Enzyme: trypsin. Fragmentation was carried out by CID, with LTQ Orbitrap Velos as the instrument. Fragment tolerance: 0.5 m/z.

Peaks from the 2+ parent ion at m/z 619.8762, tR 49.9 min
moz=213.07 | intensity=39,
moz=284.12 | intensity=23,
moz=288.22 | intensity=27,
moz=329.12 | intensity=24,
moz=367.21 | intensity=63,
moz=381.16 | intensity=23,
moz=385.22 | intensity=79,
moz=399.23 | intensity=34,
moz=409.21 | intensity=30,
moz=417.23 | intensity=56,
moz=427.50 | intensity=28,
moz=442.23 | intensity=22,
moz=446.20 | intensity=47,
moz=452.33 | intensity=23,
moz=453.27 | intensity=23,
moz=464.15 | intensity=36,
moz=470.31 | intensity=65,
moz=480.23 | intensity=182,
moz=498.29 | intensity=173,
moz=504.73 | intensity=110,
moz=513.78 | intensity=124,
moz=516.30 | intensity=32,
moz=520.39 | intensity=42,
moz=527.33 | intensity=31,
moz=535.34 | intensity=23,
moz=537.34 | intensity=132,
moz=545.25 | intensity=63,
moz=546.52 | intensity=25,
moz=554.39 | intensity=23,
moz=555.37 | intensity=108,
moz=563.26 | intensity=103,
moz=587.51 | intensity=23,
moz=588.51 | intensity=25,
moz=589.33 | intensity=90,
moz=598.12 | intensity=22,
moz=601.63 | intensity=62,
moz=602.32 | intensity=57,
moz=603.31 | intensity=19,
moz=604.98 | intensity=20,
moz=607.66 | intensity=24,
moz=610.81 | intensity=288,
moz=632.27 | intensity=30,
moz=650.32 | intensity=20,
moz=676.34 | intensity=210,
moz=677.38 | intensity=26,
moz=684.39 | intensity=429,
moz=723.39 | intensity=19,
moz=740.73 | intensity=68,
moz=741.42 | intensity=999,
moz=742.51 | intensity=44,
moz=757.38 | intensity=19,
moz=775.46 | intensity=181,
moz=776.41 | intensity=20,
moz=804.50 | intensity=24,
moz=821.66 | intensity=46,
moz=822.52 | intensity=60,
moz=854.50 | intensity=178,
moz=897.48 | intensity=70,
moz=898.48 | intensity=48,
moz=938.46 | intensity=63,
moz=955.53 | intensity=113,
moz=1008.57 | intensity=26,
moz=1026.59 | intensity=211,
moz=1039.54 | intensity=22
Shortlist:
1) IVATLGPAVELR (0.99)
PTMs: none
Share of listed intensity explained: 68%
Cleavages seen: 9 of 11
Stretches of unproven order: P7-A8, L11-R12
Fragment ions:
213.07	b2
284.12	b3
288.22	y2
367.21	b4-H2O
385.22	b4
399.23	y3-H2O
417.23	y3
470.31	a5
480.23	b5-H2O
498.29	b5
513.78	y10²⁺
516.30	y4
527.33	a6
537.34	b6-H2O
555.37	b6
563.26	y11²⁺
610.81	parent-H2O²⁺
684.39	y6
741.42	y7
742.51	y7+i
804.50	b9-H2O
822.52	b9
854.50	y8
955.53	y9
1008.57	y10-H2O
1026.59	y10